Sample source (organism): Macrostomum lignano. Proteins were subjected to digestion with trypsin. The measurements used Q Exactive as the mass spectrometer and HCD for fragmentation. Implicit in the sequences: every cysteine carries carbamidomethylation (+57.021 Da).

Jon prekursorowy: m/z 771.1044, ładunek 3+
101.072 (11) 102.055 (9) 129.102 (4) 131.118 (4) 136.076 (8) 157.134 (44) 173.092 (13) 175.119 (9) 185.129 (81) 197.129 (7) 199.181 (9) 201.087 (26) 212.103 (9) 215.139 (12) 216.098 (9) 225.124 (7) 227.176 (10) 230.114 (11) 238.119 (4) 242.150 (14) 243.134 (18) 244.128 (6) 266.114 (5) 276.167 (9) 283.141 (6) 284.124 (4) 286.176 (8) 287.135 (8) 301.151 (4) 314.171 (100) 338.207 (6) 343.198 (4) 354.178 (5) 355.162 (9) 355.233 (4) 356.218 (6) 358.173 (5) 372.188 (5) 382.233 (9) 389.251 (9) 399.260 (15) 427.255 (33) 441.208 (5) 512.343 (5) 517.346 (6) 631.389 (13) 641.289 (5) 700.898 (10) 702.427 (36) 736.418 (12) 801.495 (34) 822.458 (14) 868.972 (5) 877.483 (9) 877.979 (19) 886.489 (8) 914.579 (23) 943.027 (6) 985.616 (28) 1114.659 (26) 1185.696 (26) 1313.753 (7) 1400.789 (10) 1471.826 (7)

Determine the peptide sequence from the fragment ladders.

The precursor ion at m/z 771.1044 carries charge 3+, so its neutral mass is 2310.291 Da.

y-ion ladder, read starting at the C-terminus, from H2O plus a proton (19.018):
y1 175.119: +156.101 = R
y2 276.167: +101.048 = T
y3 389.251: +113.084 = L/I
y4 517.346: +128.095 = K
y5 631.389: +114.043 = N
y6 702.427: +71.038 = A
y7 801.495: +99.068 = V
y8 914.579: +113.084 = L/I
y9 985.616: +71.037 = A
y10 1114.659: +129.043 = E
y11 1185.696: +71.037 = A
y12 1313.753: +128.057 = Q
y13 1400.789: +87.036 = S
y14 1471.826: +71.037 = A
Gap between the last y ion and the whole peptide (MH+): 839.47 = a gap (residues unknown)

For the b series, read from the N-terminus and start from a proton (1.007):
b2 185.129: +184.122 = tentatively A + L/I, order unknown
b3 314.171: +129.042 = E
b4 427.255: +113.084 = L/I

b 427.255 plus y 1471.826 differs from the neutral mass plus two protons by 413.22 = a gap (residues unknown)

Partial sequence: {184.122}EL{413.22}ASQAEALVANKLTR. Read L as L or I.

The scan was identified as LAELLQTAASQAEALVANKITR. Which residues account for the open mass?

- LA: calculated 184.121, observed 184.122
- LQTA: calculated 413.227, observed 413.22
The whole peptide comes to 2310.291 Da, against 2310.291 measured.

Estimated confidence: confident, 99%
Labelled peaks:
  175.119 y1
  276.167 y2
  389.251 y3
  517.346 y4
  631.389 y5
  702.427 y6
  801.495 y7
  914.579 y8
  985.616 y9
  1114.659 y10
  1185.696 y11
  1313.753 y12
  1400.789 y13
  700.898 y13++
  1471.826 y14
  736.418 y14++
  822.458 y16++
  886.489 y17++
  943.027 y18++
  185.129 b2
  314.171 b3
  427.255 b4
  877.483 y17-H2O++
  877.979 y17-NH3++
  157.134 a2
  286.176 a3
  399.260 a4
  173.092 internal-TA
  197.129 internal-IT-H2O
  199.181 internal-LL-CO
  201.087 internal-AE
  212.103 internal-QT-H2O
  215.139 internal-IT
  216.098 internal-SQ
  225.124 internal-EL-H2O
  227.176 internal-LL
  230.114 internal-QT
  242.150 internal-LQ
  243.134 internal-EL
  244.128 internal-TAA
  283.141 internal-QTA-H2O
  287.135 internal-ASQ
  301.151 internal-QTA
  338.207 internal-ELL-H2O
  343.198 internal-LQT
  355.233 internal-LLQ
  356.218 internal-ELL
  358.173 internal-AASQ
  372.188 internal-QTAA
  101.072 imm(Q)
  102.055 imm(E)